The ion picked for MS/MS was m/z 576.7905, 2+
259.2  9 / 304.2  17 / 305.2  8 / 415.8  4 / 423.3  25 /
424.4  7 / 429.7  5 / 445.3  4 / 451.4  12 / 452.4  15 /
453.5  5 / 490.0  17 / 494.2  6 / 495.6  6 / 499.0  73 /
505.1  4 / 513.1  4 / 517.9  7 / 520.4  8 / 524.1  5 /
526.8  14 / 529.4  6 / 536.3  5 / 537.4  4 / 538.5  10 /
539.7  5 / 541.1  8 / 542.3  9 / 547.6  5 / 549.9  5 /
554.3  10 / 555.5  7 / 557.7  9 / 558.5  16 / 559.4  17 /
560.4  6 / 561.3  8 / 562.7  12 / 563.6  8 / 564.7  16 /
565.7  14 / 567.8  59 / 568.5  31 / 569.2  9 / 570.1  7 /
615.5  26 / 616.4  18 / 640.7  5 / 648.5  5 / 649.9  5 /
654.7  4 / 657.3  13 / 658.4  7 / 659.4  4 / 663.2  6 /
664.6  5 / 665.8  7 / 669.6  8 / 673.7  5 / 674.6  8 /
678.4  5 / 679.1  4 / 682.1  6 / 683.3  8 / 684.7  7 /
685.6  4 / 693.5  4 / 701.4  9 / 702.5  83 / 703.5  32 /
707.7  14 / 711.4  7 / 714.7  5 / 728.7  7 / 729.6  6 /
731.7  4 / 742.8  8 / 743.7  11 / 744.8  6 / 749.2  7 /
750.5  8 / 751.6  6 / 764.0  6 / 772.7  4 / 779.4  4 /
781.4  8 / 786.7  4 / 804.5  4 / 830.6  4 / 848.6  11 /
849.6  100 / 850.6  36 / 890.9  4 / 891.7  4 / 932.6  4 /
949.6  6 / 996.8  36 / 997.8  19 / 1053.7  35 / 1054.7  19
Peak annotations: 423.3 [a4], 451.4 [b4], 452.4 [y4], 453.5 [y4 isotope], 499.0 [y8^2], 520.4 [b5-18], 538.5 [b5], 567.8 [p-18^2], 615.5 [y5], 701.4 [b6], 702.5 [y6], 703.5 [y6 isotope], 830.6 [b7-18], 848.6 [b7], 849.6 [y7], 850.6 [y7 isotope], 949.6 [b8], 996.8 [y8], 997.8 [y8 isotope], 1053.7 [y9], 1054.7 [y9 isotope]
Candidate: VGFFSYFTGK
ID confidence: 99%
Chemical formula: C58H77N11O14
Calculated monoisotopic mass: 1151.5651 Da
Mass error: +1.1 ppm
Intensity explained: 51%
Order not fixed by the main ion series: G9-K10

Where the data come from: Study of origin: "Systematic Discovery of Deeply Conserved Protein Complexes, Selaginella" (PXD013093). Species of origin: Selaginella moellendorffii. Recorded for this sample: run type: fraction series; material: green tissue; extract: native protein extract, size exclusion chromatography; fraction: SEC fraction 26. The proteins were cleaved with trypsin. Measurements were performed with Orbitrap Fusion Lumos as the instrument. Low-resolution MS/MS; allow 0.5 m/z on fragment masses.